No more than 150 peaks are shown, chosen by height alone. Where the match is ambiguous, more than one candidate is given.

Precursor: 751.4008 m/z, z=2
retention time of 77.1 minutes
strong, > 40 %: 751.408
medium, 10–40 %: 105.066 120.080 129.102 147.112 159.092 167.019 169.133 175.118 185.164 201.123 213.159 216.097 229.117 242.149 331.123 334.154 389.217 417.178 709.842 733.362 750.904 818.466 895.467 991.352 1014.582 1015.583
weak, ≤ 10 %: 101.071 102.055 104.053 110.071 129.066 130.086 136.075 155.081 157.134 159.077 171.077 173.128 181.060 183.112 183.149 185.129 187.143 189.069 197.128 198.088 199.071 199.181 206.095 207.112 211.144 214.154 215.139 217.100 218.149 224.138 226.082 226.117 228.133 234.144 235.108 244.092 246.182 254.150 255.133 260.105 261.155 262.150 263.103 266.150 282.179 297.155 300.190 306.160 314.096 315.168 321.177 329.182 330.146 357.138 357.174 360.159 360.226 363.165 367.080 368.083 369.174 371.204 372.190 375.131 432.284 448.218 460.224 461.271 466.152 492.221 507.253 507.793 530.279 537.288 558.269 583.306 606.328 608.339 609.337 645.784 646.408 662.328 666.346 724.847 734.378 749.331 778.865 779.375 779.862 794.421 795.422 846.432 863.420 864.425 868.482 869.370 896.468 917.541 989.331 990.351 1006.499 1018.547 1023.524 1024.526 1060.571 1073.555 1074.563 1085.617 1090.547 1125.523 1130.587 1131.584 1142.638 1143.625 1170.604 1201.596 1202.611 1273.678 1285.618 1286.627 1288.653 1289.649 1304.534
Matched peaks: {"1014.582": "y10", "201.123": "a2", "129.102": "y1-H2O", "229.117": "b2", "147.112": "y1", "417.178": "b4", "1015.583": "y10+i", "818.466": "y8", "507.793": "y10^2", "1142.638": "y12", "104.053": "imm. M", "130.086": "y1-NH3", "646.408": "y6", "1085.617": "y11", "218.149": "y2", "1273.678": "y13", "360.159": "b3", "432.284": "y4"}
ID: DIMGAPVGDTLTLAK
Confidence: 99%
Modifications: none
Matched intensity: 17%
Bonds covered: 9 of 14
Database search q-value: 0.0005
Order not shown by the fragments: D1-I2, P6-V7, G8-D9, T10-L11, T12-L13

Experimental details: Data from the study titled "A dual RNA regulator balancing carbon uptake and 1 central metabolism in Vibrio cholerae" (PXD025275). The sample analysed here came from Vibrio cholerae O1 biovar El Tor str. N16961. The sample: material: cell lysate immunoprecipitate; genotype: wild type with SPA-tagged vcdP over-expression plasmid; treatment: anti-FLAG pull-down; medium: LB; time: mid-log phase. The peptides result from digestion with trypsin. Acquisition details: instrument Q Exactive Plus, fragmentation HCD.